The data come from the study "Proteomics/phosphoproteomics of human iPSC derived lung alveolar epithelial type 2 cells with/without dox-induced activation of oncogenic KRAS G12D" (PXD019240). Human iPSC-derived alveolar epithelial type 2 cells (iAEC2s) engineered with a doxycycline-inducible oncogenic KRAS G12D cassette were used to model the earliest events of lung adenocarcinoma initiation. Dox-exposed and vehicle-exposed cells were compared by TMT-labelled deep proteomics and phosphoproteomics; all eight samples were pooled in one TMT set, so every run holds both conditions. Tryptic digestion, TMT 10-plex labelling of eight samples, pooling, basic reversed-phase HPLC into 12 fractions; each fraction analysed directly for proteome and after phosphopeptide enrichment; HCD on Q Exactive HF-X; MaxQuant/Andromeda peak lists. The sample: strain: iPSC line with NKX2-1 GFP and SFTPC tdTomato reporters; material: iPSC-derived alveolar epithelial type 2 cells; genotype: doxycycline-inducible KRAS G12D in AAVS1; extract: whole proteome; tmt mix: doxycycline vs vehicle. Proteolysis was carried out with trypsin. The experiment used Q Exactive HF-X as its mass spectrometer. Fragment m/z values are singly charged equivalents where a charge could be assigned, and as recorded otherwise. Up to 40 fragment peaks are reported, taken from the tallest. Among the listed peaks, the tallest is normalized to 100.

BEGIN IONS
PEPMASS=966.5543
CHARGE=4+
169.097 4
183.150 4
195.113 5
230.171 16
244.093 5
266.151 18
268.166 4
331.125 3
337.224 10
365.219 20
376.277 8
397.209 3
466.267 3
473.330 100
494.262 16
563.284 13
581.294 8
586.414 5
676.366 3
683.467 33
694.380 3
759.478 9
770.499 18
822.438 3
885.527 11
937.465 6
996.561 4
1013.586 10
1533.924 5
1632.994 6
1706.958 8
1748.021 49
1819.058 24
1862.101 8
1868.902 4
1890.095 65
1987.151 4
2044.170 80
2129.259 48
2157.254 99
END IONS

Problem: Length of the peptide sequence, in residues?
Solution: Length: 30 residues.

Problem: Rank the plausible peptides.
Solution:
1. (+229.16)-GK(+229.16)DAASSTK(+229.16)VDAAPGIPPAVESIQDSPLPK(+229.16)	0.99

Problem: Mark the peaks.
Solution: [(376.277, "y1+"), (473.330, "y2+"), (586.414, "y3+"), (683.467, "y4+"), (770.499, "y5+"), (885.527, "y6+"), (1013.586, "y7+"), (1706.958, "y14+"), (759.478, "b3+"), (1533.924, "b9+"), (1632.994, "b10+"), (1748.021, "b11+"), (1819.058, "b12+"), (1890.095, "b13+"), (1987.151, "b14+"), (2044.170, "b15+"), (2157.254, "b16+"), (996.561, "y7-NH3+"), (1862.101, "a13+"), (2129.259, "a16+"), (169.097, "int. AP"), (195.113, "int. PP"), (244.093, "int. QD"), (266.151, "int. PPA"), (268.166, "int. PGI"), (331.125, "int. QDS"), (365.219, "int. PGIP"), (397.209, "int. PAVE"), (494.262, "int. PPAVE"), (581.294, "int. PPAVES"), (230.171, "intact tag")]

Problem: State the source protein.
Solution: Tubulin-specific chaperone C (TBCC, Q15814), residues 143 to 172.

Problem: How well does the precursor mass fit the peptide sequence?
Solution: Computed m/z 966.5539, giving +0.5 ppm error.